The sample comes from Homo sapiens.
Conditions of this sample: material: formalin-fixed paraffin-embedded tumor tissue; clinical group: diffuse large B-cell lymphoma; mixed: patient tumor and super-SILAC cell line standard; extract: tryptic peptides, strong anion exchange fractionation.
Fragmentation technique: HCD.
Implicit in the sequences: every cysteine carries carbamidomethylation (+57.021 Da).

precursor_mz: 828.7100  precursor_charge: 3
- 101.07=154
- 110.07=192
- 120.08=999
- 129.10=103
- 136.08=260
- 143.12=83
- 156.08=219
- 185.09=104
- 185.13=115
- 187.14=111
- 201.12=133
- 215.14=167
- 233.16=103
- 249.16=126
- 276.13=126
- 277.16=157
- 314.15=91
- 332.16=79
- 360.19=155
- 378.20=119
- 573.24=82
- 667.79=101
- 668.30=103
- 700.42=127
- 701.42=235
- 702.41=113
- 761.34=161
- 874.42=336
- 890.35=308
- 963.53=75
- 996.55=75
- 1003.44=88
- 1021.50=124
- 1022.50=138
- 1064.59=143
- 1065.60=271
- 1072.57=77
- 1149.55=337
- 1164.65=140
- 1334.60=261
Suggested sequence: FRCPEALFQPSFLGMESCGIH via the M+1 peak (confidence 0.85) / FRCPEALFQ[Deamidated]PSFLGMESCGIH (confidence 0.05)
Deamidation and a 13C precursor both add about 1 Da.
PTMs: only the fixed ones
Elemental formula: C110H163N29O31S3
Calculated monoisotopic mass: 2482.1232 Da
Bonds covered: 8 of 20
Measured neutral mass: 2483.108 Da (M+1 peak)
Residues the ladder does not order: F1-A6, P10-F12, G14-E16, S17-I20
Annotated peaks, taking the likeliest candidate:
imm. Q 101.07
imm. H 110.07
imm. F 120.08
y1 156.08
PS internal 185.09
AL internal 185.13
FQ internal 276.13
PSF-H2O internal 314.15
PSF internal 332.16
y5 573.24
y12++ 667.79
y12++ iso1 668.30
b6 761.34
b7 874.42
y8 890.35
y9 1003.44
b8 1021.50
b8 iso1 1022.50
b9 1149.55
y12 1334.60